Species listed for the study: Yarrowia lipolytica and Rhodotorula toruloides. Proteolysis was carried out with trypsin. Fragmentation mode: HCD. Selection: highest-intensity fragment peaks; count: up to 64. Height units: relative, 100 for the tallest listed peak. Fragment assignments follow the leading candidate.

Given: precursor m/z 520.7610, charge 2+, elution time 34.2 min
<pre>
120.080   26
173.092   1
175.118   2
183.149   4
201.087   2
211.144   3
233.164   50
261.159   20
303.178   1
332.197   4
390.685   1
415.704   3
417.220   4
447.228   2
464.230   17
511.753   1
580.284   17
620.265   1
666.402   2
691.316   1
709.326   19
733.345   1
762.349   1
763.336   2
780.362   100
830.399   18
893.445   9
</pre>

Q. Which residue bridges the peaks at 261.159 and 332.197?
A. A difference of 71.038 is observed; it matches alanine (A), residue mass 71.037.

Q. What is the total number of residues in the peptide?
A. Peptide length = 8 residues.

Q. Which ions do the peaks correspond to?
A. 175.12 = y1 | 303.18 = y2 | 417.22 = y3 | 580.28 = y4 | 709.33 = y5 | 780.36 = y6 | 390.69 = y6^2+ | 893.45 = y7 | 447.23 = y7^2+ | 261.16 = b2 | 332.20 = b3 | 691.32 = y5-H2O | 762.35 = y6-H2O | 763.34 = y6-NH3 | 233.16 = a2 | 511.75 = p-H2O^2+ | 173.09 = internal AE-CO | 201.09 = internal AE | 120.08 = immonium F

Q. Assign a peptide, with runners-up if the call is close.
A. FLAEYNQR
Confidence: 99%
Lower-ranked matches: none found

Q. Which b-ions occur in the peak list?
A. b2 and b3.

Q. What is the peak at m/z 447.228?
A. m/z 447.228 is identified as y7^2+, representing the last 7 residues (LAEYNQR), charge 2+.

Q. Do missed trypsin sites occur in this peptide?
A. None.